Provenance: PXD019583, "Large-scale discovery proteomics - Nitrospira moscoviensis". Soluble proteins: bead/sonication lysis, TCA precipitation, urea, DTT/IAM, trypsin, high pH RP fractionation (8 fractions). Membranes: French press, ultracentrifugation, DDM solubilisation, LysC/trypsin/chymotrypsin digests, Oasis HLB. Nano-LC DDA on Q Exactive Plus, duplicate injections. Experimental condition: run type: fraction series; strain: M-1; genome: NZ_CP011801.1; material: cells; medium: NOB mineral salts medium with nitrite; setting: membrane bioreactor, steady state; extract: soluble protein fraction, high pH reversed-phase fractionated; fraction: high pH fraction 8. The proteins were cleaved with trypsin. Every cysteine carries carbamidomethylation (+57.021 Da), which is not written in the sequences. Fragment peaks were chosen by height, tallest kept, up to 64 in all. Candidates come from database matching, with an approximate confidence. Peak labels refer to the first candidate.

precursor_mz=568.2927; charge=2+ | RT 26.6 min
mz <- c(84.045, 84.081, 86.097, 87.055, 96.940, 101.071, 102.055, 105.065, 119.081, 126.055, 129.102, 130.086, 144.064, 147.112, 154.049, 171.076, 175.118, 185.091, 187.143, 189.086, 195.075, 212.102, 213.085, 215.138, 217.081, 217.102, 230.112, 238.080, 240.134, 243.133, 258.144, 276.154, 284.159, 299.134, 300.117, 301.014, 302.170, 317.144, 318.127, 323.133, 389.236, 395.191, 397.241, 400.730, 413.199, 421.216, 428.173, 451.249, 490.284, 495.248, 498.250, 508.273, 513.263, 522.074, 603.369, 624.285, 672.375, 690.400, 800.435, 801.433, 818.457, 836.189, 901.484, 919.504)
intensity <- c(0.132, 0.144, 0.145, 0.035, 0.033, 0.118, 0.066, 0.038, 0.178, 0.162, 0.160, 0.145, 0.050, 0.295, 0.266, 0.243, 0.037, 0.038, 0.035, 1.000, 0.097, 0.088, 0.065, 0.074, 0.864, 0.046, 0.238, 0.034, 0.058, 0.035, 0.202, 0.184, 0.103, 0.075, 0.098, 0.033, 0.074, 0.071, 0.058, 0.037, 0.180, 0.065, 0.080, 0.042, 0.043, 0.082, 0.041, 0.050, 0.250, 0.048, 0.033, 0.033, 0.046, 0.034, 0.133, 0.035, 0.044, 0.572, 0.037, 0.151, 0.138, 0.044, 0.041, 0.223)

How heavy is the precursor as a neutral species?
The neutral mass is 1134.571 Da, from (m/z − 1.00728) × 2.

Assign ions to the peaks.
147.112 -> y(1) +K, 276.154 -> y(2) +E, 389.236 -> y(3) +L, 490.284 -> y(4) +T, 603.369 -> y(5) +L, 690.400 -> y(6) +S, 818.457 -> y(7) +Q, 919.504 -> y(8) +T, 217.081 -> b(2) +SE, 318.127 -> b(3) +T, 129.102 -> y(1)-18, 130.086 -> y(1)-17, 258.144 -> y(2)-18, 801.433 -> y(7)-17, 400.730 -> y(7)-18^2+, 451.249 -> y(8)-18^2+, 300.117 -> b(3)-18, 428.173 -> b(4)-18, 189.086 -> a(2), 187.143 -> internal LT-28, 212.102 -> internal TQ-18, 215.138 -> internal LT, 230.112 -> internal TQ, 243.133 -> internal LE, 284.159 -> internal SLT-18, 299.134 -> internal TQS-18, 302.170 -> internal SLT, 317.144 -> internal TQS, 84.045 -> immonium E-18, 84.081 -> immonium K-17, 86.097 -> immonium L/I, 101.071 -> immonium Q, 102.055 -> immonium E

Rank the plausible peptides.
{"SETQSLTLEK": "almost certain, 99%"}

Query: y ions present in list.
y1, y2, y3, y4, y5, y6, y7 and y8.